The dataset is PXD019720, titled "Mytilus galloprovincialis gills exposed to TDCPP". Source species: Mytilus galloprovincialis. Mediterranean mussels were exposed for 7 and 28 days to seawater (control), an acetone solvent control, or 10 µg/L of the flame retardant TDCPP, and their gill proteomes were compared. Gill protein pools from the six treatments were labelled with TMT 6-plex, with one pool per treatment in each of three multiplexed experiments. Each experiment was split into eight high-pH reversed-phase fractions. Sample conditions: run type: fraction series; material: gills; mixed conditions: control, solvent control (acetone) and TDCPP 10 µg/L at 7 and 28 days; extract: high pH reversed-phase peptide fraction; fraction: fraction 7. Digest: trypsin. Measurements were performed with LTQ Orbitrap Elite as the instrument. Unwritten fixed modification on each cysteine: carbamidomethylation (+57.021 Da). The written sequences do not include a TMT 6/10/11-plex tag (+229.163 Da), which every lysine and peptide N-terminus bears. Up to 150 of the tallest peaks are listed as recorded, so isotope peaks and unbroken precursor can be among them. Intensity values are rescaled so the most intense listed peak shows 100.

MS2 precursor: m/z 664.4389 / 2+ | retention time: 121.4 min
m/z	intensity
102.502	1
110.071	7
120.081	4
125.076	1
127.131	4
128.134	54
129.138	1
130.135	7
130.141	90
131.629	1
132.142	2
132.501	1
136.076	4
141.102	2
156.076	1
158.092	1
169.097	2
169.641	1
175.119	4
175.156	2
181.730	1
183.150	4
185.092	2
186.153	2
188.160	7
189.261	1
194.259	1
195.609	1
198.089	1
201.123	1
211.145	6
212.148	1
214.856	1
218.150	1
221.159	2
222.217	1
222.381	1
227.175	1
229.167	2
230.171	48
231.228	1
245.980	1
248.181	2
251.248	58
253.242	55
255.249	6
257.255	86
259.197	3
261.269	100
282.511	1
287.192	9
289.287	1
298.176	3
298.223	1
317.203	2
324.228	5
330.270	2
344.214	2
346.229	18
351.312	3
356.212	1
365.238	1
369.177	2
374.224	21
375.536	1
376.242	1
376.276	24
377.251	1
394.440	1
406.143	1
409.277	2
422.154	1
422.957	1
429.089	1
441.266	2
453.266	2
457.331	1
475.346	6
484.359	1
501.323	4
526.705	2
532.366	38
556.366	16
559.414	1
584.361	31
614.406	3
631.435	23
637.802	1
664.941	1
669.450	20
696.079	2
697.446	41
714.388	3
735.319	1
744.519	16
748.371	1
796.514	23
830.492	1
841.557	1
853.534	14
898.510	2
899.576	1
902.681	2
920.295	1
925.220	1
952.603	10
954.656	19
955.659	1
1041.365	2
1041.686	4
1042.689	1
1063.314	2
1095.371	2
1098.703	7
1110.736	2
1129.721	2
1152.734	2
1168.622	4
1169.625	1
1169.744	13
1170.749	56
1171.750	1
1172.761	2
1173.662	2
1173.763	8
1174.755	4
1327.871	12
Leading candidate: GSPLLVGVK, probability 99%
Calculated monoisotopic mass: 1326.8641 Da | Mass error: -0.6 ppm | Bond coverage: 7 of 8 | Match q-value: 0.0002 | Taxon: Mytilus galloprovincialis | Measured neutral mass: 1326.863 Da | Order not fixed by the main ion series: P3-L4
Peak annotations: 127.131 is tag reporter | 128.134 is tag reporter | 129.138 is tag reporter | 130.135 is tag reporter | 130.141 is tag reporter | 230.171 is cleaved tag | 259.197 is a1 | 287.192 is b1 | 298.176 is int SPL | 324.228 is int PLL | 346.229 is a2 | 356.212 is b2-18 | 374.224 is b2 | 376.276 is y1 | 453.266 is b3-18 | 457.331 is y2-18 | 475.346 is y2 | 532.366 is y3 | 556.366 is a4 | 584.361 is b4 | 614.406 is y4-17 | 631.435 is y4 | 669.450 is a5 | 697.446 is b5 | 744.519 is y5 | 796.514 is b6 | 853.534 is b7 | 952.603 is b8 | 954.656 is y7 | 955.659 is y7 iso1 | 1041.686 is y8 | 1042.689 is y8 iso1 | 1327.871 is p